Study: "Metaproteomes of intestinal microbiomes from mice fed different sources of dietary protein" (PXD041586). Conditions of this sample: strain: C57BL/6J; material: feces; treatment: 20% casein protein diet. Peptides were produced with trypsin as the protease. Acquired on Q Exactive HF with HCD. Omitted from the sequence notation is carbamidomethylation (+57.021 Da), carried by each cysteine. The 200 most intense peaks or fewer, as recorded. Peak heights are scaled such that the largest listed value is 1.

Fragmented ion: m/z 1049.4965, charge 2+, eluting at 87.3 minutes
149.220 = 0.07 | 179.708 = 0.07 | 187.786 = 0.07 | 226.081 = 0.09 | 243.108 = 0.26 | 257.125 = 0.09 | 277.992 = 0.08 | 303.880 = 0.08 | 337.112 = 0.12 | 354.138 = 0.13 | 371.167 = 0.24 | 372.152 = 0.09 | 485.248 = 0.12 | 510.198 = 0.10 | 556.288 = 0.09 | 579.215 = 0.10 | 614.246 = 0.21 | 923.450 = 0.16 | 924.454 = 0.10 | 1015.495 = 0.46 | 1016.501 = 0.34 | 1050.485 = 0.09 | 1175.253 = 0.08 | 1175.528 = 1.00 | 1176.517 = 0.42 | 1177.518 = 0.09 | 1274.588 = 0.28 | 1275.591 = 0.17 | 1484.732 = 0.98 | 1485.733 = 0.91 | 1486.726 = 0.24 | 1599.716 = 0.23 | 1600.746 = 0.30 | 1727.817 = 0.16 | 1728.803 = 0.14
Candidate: NQQQDPLVCPAYQAYFR
Confidence: 99%
Modified residues: only the fixed ones
Elemental formula: C93H136N26O28S
Monoisotopic mass: 2096.9738 Da
Error: +2.2 ppm
Precursor neutral mass: 2096.978 Da
Explained peaks: b2-NH3 (226.081) | b2 (243.108) | int QQ (257.125) | b3-NH3 (354.138) | b3 (371.167) | int QQD (372.152) | y3 (485.248) | y4 (556.288) | b5 (614.246) | b8 (923.450) | b8 isotope (924.454) | y8 (1015.495) | y8 isotope (1016.501) | y9 (1175.528) | y10 (1274.588) | y10 isotope (1275.591) | y12 (1484.732) | y12 isotope (1485.733) | y12 2nd isotope (1486.726) | y14 (1727.817)